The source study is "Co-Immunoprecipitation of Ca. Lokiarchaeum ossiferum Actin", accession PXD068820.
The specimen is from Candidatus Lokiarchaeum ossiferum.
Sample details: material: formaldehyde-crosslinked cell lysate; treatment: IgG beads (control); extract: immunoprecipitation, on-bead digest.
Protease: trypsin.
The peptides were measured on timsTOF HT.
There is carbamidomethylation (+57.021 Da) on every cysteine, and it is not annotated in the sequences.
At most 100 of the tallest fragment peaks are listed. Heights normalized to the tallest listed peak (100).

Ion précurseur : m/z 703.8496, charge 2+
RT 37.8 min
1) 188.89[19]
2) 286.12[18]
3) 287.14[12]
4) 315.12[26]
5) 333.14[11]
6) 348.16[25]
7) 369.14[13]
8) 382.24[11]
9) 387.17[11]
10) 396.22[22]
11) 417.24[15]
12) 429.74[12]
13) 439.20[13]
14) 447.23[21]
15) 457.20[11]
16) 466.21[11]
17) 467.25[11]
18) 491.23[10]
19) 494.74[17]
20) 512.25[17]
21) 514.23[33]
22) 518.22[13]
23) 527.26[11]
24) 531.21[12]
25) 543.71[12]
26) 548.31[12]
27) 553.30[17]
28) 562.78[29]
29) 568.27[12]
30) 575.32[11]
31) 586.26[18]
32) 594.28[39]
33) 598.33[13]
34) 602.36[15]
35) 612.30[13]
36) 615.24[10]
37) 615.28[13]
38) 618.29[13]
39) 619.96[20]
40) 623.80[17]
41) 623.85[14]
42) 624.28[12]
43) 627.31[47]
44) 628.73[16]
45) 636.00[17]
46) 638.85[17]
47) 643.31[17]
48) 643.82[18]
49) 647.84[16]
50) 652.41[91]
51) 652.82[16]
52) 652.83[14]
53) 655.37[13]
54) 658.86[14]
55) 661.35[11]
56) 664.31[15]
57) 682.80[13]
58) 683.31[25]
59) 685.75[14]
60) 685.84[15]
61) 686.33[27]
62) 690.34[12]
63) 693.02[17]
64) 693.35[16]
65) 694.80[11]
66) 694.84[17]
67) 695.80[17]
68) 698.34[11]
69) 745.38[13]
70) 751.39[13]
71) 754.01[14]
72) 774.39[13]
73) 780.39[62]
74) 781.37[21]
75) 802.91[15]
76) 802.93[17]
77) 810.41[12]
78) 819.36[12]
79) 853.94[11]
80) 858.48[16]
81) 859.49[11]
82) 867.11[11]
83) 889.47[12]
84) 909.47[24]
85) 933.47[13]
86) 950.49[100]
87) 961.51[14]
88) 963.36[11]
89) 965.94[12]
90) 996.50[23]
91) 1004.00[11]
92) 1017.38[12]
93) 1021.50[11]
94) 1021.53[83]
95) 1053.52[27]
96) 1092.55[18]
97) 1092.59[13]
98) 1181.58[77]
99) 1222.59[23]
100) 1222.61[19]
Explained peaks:
| m/z | ion |
|---|---|
| 447.23 | y4 |
| 594.28 | y5 +F |
| 693.35 | y6 +V |
| 780.39 | y7 +S |
| 950.49 | y9 +GI |
| 1021.53 | y10 +A |
| 1092.55 | y11 +A |
| 315.12 | b3 +GQE |
| 457.20 | b5 +AA |
| 514.23 | b6 +G |
| 627.31 | b7 +I |
| 933.47 | y9-NH3 |
| 467.25 | y9-NH3++ |
| 369.14 | b4-NH3 |
| 439.20 | b5-H2O |
| 287.14 | a3 |
| 694.84 | prec-H2O++ |
Sequence: GQEAAGISVFDANK
P(correct): 0.99
Mods: none
Formula: C60H95N17O22
Error: +0.6 ppm
Explained intensity: 28%
Bonds covered: 8 of 13
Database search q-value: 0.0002
From protein: Amidophosphoribosyltransferase (purF, A0ABY6I124)
Residues: 45-58
Species: Candidatus Lokiarchaeum
Residues the ladder does not order: G1-E3, D11-K14